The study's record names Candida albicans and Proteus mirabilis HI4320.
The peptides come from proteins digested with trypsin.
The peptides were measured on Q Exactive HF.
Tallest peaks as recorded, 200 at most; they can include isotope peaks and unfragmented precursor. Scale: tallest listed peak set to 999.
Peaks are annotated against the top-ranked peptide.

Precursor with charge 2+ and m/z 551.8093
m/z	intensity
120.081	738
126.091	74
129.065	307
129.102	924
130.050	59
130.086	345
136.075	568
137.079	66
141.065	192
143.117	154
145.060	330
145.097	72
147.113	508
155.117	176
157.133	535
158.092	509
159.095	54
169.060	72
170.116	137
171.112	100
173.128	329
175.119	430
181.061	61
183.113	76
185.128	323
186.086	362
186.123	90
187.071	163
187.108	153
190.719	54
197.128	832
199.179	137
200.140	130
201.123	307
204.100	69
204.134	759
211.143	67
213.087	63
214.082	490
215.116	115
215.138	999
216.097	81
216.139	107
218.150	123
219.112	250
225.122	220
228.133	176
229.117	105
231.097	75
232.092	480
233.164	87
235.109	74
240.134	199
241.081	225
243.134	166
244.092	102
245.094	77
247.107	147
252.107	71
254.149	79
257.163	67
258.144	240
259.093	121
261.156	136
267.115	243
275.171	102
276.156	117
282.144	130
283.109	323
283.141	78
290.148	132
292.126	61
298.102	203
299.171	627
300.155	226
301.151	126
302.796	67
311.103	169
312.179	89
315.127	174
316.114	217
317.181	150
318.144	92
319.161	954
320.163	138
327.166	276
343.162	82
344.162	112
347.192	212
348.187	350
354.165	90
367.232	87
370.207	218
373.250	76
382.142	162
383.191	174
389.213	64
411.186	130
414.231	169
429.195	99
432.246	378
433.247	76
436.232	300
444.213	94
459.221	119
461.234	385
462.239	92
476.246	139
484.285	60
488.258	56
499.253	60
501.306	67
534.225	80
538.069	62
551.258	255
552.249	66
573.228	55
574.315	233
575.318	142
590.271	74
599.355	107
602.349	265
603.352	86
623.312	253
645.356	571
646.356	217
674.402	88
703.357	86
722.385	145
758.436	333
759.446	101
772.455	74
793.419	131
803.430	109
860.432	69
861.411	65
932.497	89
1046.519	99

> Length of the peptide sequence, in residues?
It has 11 residues.

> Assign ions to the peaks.
y1 +K (147.113) | y2 +E (276.156) | y3 +A (347.192) | y4 +N (461.234) | y5 +I (574.315) | y6 +A (645.356) | y7 +I (758.436) | b2 +SG (145.060) | b3 +S (232.092) | y1-H2O (129.102) | y1-NH3 (130.086) | y2-H2O (258.144) | y4-NH3 (444.213) | b3-H2O (214.082) | b4-H2O (327.166) | a3 (204.100) | y4 M+1 (462.239) | y5 M+1 (575.318) | y6 M+1 (646.356)

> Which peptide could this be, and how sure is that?
1. SGSLIAINAEK: 99%
Likely interfering peptide: M[Oxidation]YAVFQSGGK, charge 2, m/z 552.26; its peaks: y2 (204.134) | y3 (261.156) | b2 (311.103) | y4 (348.187) | b3 (382.142) | y5 (476.246) | y6 (623.312) | y7 (722.385) | y8 (793.419)